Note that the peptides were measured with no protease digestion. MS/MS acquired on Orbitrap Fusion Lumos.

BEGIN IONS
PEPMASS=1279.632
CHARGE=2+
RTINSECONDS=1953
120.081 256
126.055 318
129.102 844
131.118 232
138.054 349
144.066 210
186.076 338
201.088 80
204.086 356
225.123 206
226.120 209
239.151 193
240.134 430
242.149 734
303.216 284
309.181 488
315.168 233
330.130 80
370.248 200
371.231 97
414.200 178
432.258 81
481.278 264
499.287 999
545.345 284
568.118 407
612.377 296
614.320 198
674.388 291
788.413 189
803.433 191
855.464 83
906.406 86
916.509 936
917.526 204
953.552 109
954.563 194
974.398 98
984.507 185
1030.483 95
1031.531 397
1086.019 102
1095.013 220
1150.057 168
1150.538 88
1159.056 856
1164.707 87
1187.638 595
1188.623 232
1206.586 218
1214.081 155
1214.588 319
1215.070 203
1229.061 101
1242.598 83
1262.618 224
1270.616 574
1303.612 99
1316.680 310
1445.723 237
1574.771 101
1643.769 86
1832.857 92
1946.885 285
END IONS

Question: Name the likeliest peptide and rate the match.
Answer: IQKELGGEEEEEGVDLEELERK
Estimated confidence: very high

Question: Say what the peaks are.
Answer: y2 = 303.216, y3 = 432.258, y4 = 545.345, y5 = 674.388, y6 = 803.433, y7 = 916.509, y8 = 1031.531, y10 = 1187.638, y11 = 1316.680, y12 = 1445.723, y13 = 1574.771, y15 = 1832.857, y17 = 1946.885, y18++ = 1030.483, y19++ = 1095.013, y20++ = 1159.056, b2 = 242.149, b3 = 370.248, b4 = 499.287, b5 = 612.377, b8 = 855.464, b9 = 984.507, b11 = 1242.598, b21++ = 1206.586, y1-H2O = 129.102, y19-H2O++ = 1086.019, y20-H2O++ = 1150.057, y20-NH3++ = 1150.538, y21-H2O++ = 1214.081, y21-NH3++ = 1214.588, b2-NH3 = 225.123, b4-H2O = 481.278, precursor-H2O++ = 1270.616, int KEL = 371.231

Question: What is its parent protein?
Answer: Lon protease homolog (LOC103517923, A0A1S4ELY5), residues 122 to 143; number of other genes with the same peptide: 1.

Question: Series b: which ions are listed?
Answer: b2, b3, b4, b5, b8, b9, b11 and b21.

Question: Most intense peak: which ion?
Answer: Ion b4 is the peak at m/z 499.287: the first 4 residues (IQKE), charge 1+.